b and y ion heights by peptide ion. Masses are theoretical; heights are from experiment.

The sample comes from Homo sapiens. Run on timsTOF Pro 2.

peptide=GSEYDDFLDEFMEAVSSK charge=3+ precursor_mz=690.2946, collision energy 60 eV
234.145 100 y2
321.177 86 y3
420.245 60 y4
620.325 63 y6
751.365 36 y7
1255.588 28 y11

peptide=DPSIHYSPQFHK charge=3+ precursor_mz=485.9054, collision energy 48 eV
284.172 76 y2
431.240 61 y3
449.209 64 b8^2
522.257 100 y8^2
550.262 42 b5
559.299 56 y4
622.315 81 y10^2
656.352 73 y5
743.383 70 y6
800.357 11 b7
906.447 31 y7
1243.622 54 y10

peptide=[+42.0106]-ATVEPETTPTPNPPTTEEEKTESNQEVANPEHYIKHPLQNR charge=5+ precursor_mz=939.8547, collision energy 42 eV
175.119 58 y1
215.103 100 b2
314.171 40 b3
417.220 75 y3
530.305 50 y4
627.357 84 y5
653.362 57 y10^2
764.416 60 y6
766.410 38 y12^2
892.511 71 y7
973.006 58 y16^2
1005.595 58 y8
1166.558 24 b11
1168.659 57 y9
1305.717 15 y10
1316.665 47 y22^2
1377.653 49 b13
1434.760 44 y11
1531.813 53 y12
1560.753 37 y26^2
1645.856 18 y13
1708.329 57 y29^2
1716.893 48 y14
1945.004 8 y16

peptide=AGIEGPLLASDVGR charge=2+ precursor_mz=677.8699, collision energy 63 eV
175.119 6 y1
232.140 18 y2
242.150 11 b3
331.209 56 y3
371.193 11 b4
428.214 11 b5
446.236 11 y4
525.267 16 b6
533.268 41 y5
604.305 100 y6
638.351 6 b7
717.389 53 y7
751.435 9 b8
830.473 30 y8
927.526 52 y9
984.547 60 y10
1113.590 31 y11
1283.695 9 y13

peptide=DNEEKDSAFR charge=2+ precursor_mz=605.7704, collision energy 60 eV
175.119 12 y1
230.077 17 b2
322.187 14 y2
359.120 7 b3
393.224 14 y3
480.257 100 y4
595.283 58 y5
616.257 3 b5
723.378 30 y6
731.284 4 b6
818.316 6 b7
852.421 40 y7
981.464 15 y8
1095.506 7 y9

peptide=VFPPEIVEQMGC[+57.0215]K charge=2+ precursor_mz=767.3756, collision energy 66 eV
247.144 20 b2
307.143 60 y2
364.165 51 y3
495.205 76 y4
623.264 52 y5
683.376 14 b6
752.307 29 y6
851.375 68 y7
964.459 55 y8
1039.546 55 b9
1093.502 100 y9
1190.554 80 y10
1287.607 19 y11